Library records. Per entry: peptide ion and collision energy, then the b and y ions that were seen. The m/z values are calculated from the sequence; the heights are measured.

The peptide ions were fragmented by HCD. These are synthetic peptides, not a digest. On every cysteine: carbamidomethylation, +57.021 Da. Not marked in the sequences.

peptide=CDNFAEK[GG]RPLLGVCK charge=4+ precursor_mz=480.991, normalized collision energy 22
147.113 = 400 y1, 232.120 = 400 y4++, 276.065 = 1000 b2, 288.662 = 800 y5++,
307.143 = 1300 y2, 379.170 = 400 b8+++, 390.108 = 2100 b3, 393.731 = 400 y7++,
395.569 = 1400 y9+++, 406.212 = 700 y3, 411.521 = 100 b9+++, 438.583 = 1700 y10+++,
449.215 = 1400 b10+++, 462.262 = 3601 y11+++, 463.233 = 10000 y4, 471.781 = 2600 y8++,
486.910 = 4199 b11+++, 490.201 = 200 b7++, 505.917 = 300 b12+++, 511.285 = 1100 y12+++,
537.176 = 6499 b4, 549.300 = 2000 y13+++, 568.251 = 600 b8++, 576.317 = 2800 y5,
587.642 = 2300 y14+++, 592.284 = 200 b14+++, 592.850 = 4800 y9++, 608.213 = 1700 b5,
657.372 = 8901 y10++, 673.320 = 1500 b10++, 689.401 = 300 y6, 692.890 = 2300 y11++,
729.862 = 300 b11++, 737.256 = 400 b6, 758.372 = 200 b12++, 766.424 = 200 y12++,
786.454 = 500 y7, 807.906 = 400 b13++

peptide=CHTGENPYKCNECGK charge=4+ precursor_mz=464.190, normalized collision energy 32
147.113 = 1899 y1, 204.134 = 1899 y2, 293.108 = 1200 b5++, 298.097 = 6299 b2,
364.165 = 4199 y3, 384.144 = 200 y6++, 385.836 = 5098 y9+++, 399.145 = 1801 b3,
448.192 = 2300 y7++, 456.166 = 2600 b4, 493.208 = 1400 y4, 529.723 = 4700 y8++,
544.235 = 200 b9++, 578.250 = 10000 y9++, 585.209 = 4500 b5, 607.250 = 1500 y5,
635.271 = 300 y10++, 699.252 = 1801 b6, 767.281 = 4299 y6, 895.376 = 2500 y7,
1058.439 = 1400 y8

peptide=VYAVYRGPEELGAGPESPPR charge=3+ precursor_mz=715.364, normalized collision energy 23
263.139 = 3201 b2, 272.172 = 100 y2, 334.176 = 2000 b3, 341.680 = 4700 y6++,
369.224 = 1700 y3, 370.190 = 2600 y7++, 405.709 = 700 y8++, 433.245 = 600 b4,
434.220 = 900 y9++, 456.257 = 1300 y4, 490.762 = 800 y10++, 518.267 = 100 b9++,
582.788 = 2100 b10++, 585.299 = 300 y5, 639.330 = 1100 b11++, 667.841 = 1801 b12++,
668.331 = 1899 y13++, 682.352 = 5698 y6, 696.841 = 500 y14++, 703.359 = 1500 b13++,
731.870 = 1700 b14++, 739.373 = 5098 y7, 752.409 = 700 b6, 774.892 = 400 y15++,
809.430 = 100 b7, 810.410 = 1700 y8, 844.918 = 100 b16++, 856.424 = 3101 y16++,
867.432 = 4700 y9, 888.434 = 300 b17++, 905.958 = 2700 y17++, 941.476 = 10000 y18++,
980.516 = 400 y10, 1023.008 = 1200 y19++, 1035.526 = 100 b9, 1164.568 = 1400 b10,
1277.652 = 700 b11, 1334.674 = 500 b12, 1405.711 = 700 b13, 1462.733 = 900 b14

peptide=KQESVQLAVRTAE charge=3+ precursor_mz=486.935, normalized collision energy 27
148.060 = 2000 y1, 219.098 = 200 y2, 257.161 = 300 b2, 286.656 = 300 b5++,
288.161 = 200 y5++, 323.680 = 700 y6++, 350.685 = 2400 b6++, 380.222 = 500 y7++,
386.203 = 300 b3, 407.227 = 900 b7++, 442.745 = 200 b8++, 444.251 = 200 y8++,
473.235 = 2100 b4, 476.246 = 2100 y4, 570.330 = 300 b10++, 572.304 = 5698 b5,
575.315 = 7100 y5, 620.854 = 400 b11++, 646.352 = 10000 y6, 656.373 = 900 b12++,
700.362 = 5498 b6, 759.436 = 6401 y7, 813.446 = 1100 b7, 884.484 = 200 b8,
887.495 = 500 y8

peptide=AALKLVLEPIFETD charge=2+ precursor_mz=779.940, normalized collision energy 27
134.045 = 1899 y1, 143.081 = 200 b2, 235.092 = 9902 y2, 256.166 = 400 b3,
364.135 = 1500 y3, 384.261 = 700 b4, 419.773 = 500 b8++, 468.300 = 3799 b9++,
497.345 = 1899 b5, 511.203 = 2400 y4, 524.842 = 1300 b10++, 596.413 = 3999 b6,
598.376 = 1100 b11++, 624.288 = 200 y5, 662.897 = 600 b12++, 709.497 = 4399 b7,
713.421 = 700 b13++, 721.340 = 7100 y6, 838.540 = 10000 b8, 850.383 = 1300 y7,
935.592 = 400 b9, 963.467 = 400 y8, 1048.677 = 6201 b10, 1195.745 = 2000 b11,
1324.787 = 1899 b12

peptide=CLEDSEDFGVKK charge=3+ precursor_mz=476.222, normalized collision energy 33
147.113 = 3899 y1, 216.152 = 500 y4++, 274.122 = 5601 b2, 275.208 = 6802 y2,
289.687 = 4800 y5++, 347.200 = 1000 y6++, 374.276 = 1300 y3, 403.165 = 3601 b3,
411.721 = 400 y7++, 431.298 = 10000 y4, 455.237 = 2700 y8++, 512.751 = 2000 y9++,
518.192 = 3000 b4, 577.272 = 1801 y10++, 578.366 = 7300 y5, 605.224 = 1500 b5,
633.814 = 500 y11++, 693.393 = 6201 y6, 734.266 = 400 b6, 822.436 = 1400 y7,
849.293 = 800 b7, 909.468 = 2100 y8, 1024.495 = 1700 y9, 1153.537 = 400 y10

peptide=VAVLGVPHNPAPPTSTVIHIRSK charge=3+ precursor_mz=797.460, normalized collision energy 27
171.113 = 2100 b2, 270.181 = 2900 b3, 377.240 = 600 y6++, 383.265 = 600 b4,
440.287 = 3000 b5, 528.303 = 600 b11++, 539.355 = 1400 b6, 640.389 = 1300 y5,
668.391 = 10000 y12++, 752.436 = 2400 y14++, 753.473 = 1700 y6, 809.457 = 1000 y15++,
877.987 = 700 y16++, 926.513 = 10000 y17++, 953.589 = 800 y8, 976.047 = 700 y18++,
1004.558 = 3799 y19++, 1055.600 = 4600 b11, 1061.100 = 2400 y20++, 1238.722 = 1600 y11,
1335.774 = 3501 y12, 1503.864 = 1300 y14

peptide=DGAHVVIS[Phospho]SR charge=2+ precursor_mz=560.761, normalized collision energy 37
173.056 = 1801 b2, 175.119 = 2700 y1, 244.093 = 200 b3, 262.151 = 2400 y2,
381.152 = 10000 b4, 480.220 = 4299 b5, 579.289 = 1100 b6

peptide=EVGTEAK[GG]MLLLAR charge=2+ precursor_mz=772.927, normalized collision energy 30
175.119 = 3101 y1, 229.118 = 1500 b2, 246.156 = 4299 y2, 286.140 = 700 b3,
359.240 = 6401 y3, 387.187 = 700 b4, 472.324 = 6001 y4, 479.797 = 700 y7++,
515.315 = 1700 y8++, 516.230 = 400 b5, 579.837 = 1100 y9++, 585.408 = 3899 y5,
587.267 = 600 b6, 630.361 = 2200 y10++, 658.871 = 6401 y11++, 708.406 = 1700 y12++,
716.449 = 10000 y6, 829.405 = 1000 b7, 958.587 = 6802 y7, 960.445 = 400 b8,
1029.624 = 8999 y8, 1073.530 = 500 b9, 1158.666 = 4600 y9, 1186.614 = 700 b10,
1259.714 = 900 y10, 1299.698 = 500 b11, 1316.735 = 4099 y11

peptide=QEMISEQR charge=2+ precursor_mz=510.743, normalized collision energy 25
175.119 = 300 y1, 258.108 = 1200 b2, 303.178 = 1200 y2, 316.672 = 300 y5++,
382.192 = 500 y6++, 389.149 = 600 b3, 432.220 = 1000 y3, 502.233 = 10000 b4,
519.252 = 9800 y4, 632.336 = 2900 y5, 763.377 = 3601 y6, 892.419 = 500 y7

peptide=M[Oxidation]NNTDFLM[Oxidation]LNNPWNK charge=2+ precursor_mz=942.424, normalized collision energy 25
147.113 = 1000 y1, 261.156 = 2600 y2, 262.086 = 3201 b2, 376.129 = 1899 b3,
447.235 = 900 y3, 477.176 = 1899 b4, 544.288 = 10000 y4, 592.203 = 2200 b5,
658.331 = 3201 y5, 739.272 = 900 b6, 772.374 = 3899 y6, 811.885 = 400 y13++,
852.356 = 1400 b7, 868.907 = 100 y14++, 885.458 = 3999 y7, 999.391 = 1000 b8,
1032.493 = 5098 y8, 1112.475 = 1000 b9, 1145.577 = 3899 y9, 1226.518 = 800 b10,
1292.646 = 3101 y10, 1340.561 = 1899 b11, 1407.673 = 3101 y11, 1508.720 = 2200 y12,
1622.763 = 1300 y13, 1623.693 = 500 b13

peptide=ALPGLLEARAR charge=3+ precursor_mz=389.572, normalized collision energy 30
175.119 = 600 y1, 185.128 = 700 b2, 237.151 = 2100 y4++, 246.156 = 200 y2,
301.672 = 100 y5++, 358.214 = 900 y6++, 414.756 = 1400 y7++, 443.267 = 9399 y8++,
473.294 = 400 y4, 491.793 = 10000 y9++, 602.337 = 400 y5, 715.421 = 300 y6,
885.526 = 200 y8

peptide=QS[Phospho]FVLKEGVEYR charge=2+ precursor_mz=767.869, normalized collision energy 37
175.119 = 3301 y1, 338.182 = 6201 y2, 440.730 = 1200 y7++, 467.225 = 700 y3,
497.272 = 800 y8++, 566.293 = 500 y4, 620.340 = 500 y10++, 623.315 = 7100 y5,
752.357 = 10000 y6, 880.452 = 9502 y7, 993.536 = 8198 y8, 1092.605 = 2200 y9,
1239.673 = 800 y10